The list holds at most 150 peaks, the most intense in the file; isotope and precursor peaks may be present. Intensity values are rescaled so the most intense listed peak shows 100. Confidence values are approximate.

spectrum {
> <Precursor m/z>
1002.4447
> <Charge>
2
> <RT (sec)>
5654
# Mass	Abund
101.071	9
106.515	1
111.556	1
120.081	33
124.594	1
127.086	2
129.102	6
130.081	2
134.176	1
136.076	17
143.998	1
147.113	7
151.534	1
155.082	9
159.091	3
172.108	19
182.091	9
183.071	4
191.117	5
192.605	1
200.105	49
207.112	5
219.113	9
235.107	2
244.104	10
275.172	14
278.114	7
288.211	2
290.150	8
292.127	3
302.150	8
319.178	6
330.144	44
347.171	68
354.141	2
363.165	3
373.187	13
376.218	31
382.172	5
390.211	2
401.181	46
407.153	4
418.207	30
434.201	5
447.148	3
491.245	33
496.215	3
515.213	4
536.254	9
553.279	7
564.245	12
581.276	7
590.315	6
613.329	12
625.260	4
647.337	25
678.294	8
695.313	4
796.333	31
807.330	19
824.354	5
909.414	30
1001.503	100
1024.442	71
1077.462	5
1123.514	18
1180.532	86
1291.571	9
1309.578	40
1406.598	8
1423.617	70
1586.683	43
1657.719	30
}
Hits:
  QAFAYNEGVDLC[Methylthio]GVDTGAK 0.99
Modified residues: methylthio (MMTS) blocking on C12; Chemical formula: C85H130N22O30S2; Intensity explained: 82%; Order not fixed by the main ion series: Q1-A2, G17-A18
Marked peaks: y12 at 1180.53, y10 at 1024.44, y14 at 1423.62, b3 at 347.17, b2 at 200.11, b4-NH3 at 401.18, b3-NH3 at 330.14, y15 at 1586.68, y13 at 1309.58, y5 at 491.25, immonium F at 120.08, y8 at 796.33, y4 at 376.22, y9 at 909.41, b4 at 418.21, y16 at 1657.72, y7 at 647.34, a2 at 172.11, b7-NH3 at 807.33, y11 at 1123.51, immonium Y at 136.08, y3 at 275.17, b5-NH3 at 564.25, int AF at 219.11, b2-H2O at 182.09, a1 at 101.07, y13-H2O at 1291.57, int AFA at 290.15, y14-NH3 at 1406.60, b6-NH3 at 678.29, y1 at 147.11, int YN at 278.11, a5 at 553.28, b5 at 581.28, y6 at 590.32, a3 at 319.18, y1-H2O at 129.10, b7 at 824.35, b10-H2O at 1077.46, int AF-CO at 191.12, int AY-CO at 207.11, b6 at 695.31, int YNE at 407.15, int FAYN at 496.22, int AY at 235.11, a4 at 390.21

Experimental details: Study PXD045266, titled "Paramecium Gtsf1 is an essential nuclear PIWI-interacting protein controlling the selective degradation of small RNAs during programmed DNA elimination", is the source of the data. Derived from Paramecium triaurelia. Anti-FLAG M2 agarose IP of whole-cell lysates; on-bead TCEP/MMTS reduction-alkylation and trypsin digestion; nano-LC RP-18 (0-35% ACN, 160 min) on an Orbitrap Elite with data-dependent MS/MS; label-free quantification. Sample conditions: strain: 51; material: whole cells; time: about 1.5 h before onset of autogamy; extract: anti-FLAG immunoprecipitation. Protease for the digest: trypsin. Tandem mass spectra were obtained on LTQ Orbitrap Elite.